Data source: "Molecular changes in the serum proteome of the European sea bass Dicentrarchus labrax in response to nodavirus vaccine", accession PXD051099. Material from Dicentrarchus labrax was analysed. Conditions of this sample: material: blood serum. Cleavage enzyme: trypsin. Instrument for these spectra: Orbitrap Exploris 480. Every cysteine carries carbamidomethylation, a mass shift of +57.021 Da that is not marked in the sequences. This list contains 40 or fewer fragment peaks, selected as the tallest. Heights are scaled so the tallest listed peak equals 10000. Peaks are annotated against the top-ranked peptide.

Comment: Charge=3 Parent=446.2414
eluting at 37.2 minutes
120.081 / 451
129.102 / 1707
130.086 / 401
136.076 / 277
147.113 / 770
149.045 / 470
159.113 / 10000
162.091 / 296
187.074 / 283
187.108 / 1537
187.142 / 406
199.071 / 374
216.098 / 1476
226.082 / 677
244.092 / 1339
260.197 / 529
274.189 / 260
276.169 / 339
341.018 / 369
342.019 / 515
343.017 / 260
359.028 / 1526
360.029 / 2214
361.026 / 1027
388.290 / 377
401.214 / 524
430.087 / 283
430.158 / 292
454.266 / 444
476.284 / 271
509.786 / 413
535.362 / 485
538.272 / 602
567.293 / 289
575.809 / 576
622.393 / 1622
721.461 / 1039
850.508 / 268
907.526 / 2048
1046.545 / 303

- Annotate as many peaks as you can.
  147.113 -> y1 +K, 260.197 -> y2 +L, 388.290 -> y3 +K, 535.362 -> y4 +F, 622.393 -> y5 +S, 721.461 -> y6 +V, 850.508 -> y7 +E, 907.526 -> y8 +G, 454.266 -> y8^2+, 575.809 -> y10^2+ +NE, 187.108 -> b2 +SV, 129.102 -> y1-18, 130.086 -> y1-17, 509.786 -> y9-18^2+, 567.293 -> y10-17^2+, 159.113 -> a2, 216.098 -> internal NE-28, 226.082 -> internal NE-18, 244.092 -> internal NE, 276.169 -> internal FK, 430.158 -> internal NEGE, 476.284 -> internal SFKL, 120.081 -> imm(F)

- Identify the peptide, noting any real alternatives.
  * SVNEGEVSFKLK, high

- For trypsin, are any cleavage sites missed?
  1 altogether: after K10.

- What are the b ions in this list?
  b2.

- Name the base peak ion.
  You are looking at a2 at m/z 159.113, which corresponds to the first 2 residues (SV), charge 1+, minus CO.